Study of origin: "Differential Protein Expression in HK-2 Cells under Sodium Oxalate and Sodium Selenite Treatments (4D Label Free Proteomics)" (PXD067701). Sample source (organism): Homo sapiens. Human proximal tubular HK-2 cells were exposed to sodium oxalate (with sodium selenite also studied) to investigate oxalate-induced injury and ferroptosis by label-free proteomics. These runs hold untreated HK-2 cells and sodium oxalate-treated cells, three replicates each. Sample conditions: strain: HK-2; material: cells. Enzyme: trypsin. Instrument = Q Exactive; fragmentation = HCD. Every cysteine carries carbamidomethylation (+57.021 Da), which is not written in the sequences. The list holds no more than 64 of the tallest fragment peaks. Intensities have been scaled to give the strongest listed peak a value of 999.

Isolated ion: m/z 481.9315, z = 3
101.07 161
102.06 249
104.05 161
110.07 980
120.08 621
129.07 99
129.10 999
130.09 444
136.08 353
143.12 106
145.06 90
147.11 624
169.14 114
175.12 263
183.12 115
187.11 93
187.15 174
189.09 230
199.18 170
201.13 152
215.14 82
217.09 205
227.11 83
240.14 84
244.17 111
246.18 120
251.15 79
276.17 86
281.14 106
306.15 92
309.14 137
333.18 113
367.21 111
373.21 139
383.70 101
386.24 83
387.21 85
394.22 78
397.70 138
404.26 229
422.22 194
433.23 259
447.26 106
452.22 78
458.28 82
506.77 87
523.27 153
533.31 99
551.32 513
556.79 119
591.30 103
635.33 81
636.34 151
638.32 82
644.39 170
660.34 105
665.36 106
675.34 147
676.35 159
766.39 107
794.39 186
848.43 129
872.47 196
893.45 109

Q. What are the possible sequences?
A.
1) GGGHIKDEVFGTVK (confidence 99%)

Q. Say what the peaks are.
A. y1-H2O = 129.10; imm. H = 110.07; y1 = 147.11; imm. F = 120.08; y5 = 551.32; y1-NH3 = 130.09; imm. E = 102.06; y4 = 404.26; b5 = 422.22; b8 = 794.39; b8(2+) = 397.70; b4 = 309.14; y2 = 246.18; b7(2+) = 333.18; b9 = 893.45; a8 = 766.39; y12(2+) = 665.36; a4 = 281.14; y5-H2O = 533.31; internal FGT = 306.15; y5(2+) = 276.17; y4-H2O = 386.24; a5 = 394.22

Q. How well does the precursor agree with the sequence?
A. m/z calculated: 481.9245. Resulting error: +14.5 ppm.

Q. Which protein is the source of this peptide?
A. Twinfilin-1 (TWF1, Q12792), residues 113 to 126.